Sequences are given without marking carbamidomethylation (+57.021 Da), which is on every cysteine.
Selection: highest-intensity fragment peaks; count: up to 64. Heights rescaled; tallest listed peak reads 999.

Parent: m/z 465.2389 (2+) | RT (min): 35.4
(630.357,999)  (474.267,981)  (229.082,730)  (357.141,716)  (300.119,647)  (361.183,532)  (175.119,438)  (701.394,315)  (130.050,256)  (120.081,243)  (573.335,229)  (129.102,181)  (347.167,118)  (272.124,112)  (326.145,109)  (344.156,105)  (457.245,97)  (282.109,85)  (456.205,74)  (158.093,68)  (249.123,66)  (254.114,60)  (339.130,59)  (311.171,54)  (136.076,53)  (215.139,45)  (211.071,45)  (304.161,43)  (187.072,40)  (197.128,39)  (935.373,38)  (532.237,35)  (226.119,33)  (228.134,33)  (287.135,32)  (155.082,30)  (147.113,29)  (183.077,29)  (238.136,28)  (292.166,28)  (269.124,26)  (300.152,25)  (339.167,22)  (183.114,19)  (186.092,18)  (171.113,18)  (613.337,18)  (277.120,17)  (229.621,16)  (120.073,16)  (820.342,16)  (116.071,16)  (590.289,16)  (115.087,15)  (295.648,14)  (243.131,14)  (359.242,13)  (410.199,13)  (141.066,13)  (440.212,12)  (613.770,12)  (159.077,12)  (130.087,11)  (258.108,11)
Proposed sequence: [Acetyl]-GEAGVIGER
Estimated probability: 0.99
Modifications: acetylation on the N-terminus; Error: +2.0 ppm; Matched intensity: 78%; Cleavages seen: 7 of 8; Residues the ladder does not order: G1-E2
Fragment assignments: 175.119 [y_1], 304.161 [y_2], 361.183 [y_3], 474.267 [y_4], 573.335 [y_5], 630.357 [y_6], 701.394 [y_7], 229.082 [b_2], 300.119 [b_3], 357.141 [b_4], 456.205 [b_5], 158.093 [y_1-17], 287.135 [y_2-17], 344.156 [y_3-17], 457.245 [y_4-17], 211.071 [b_2-18], 282.109 [b_3-18], 339.130 [b_4-18], 272.124 [a_3], 159.077 [int(GE-28)], 171.113 [int(IG)], 187.072 [int(GE)], 228.134 [int(AGV)], 258.108 [int(EAG)]

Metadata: Organism(s): Homo sapiens. For digestion, trypsin was used. Method used for fragmentation: HCD.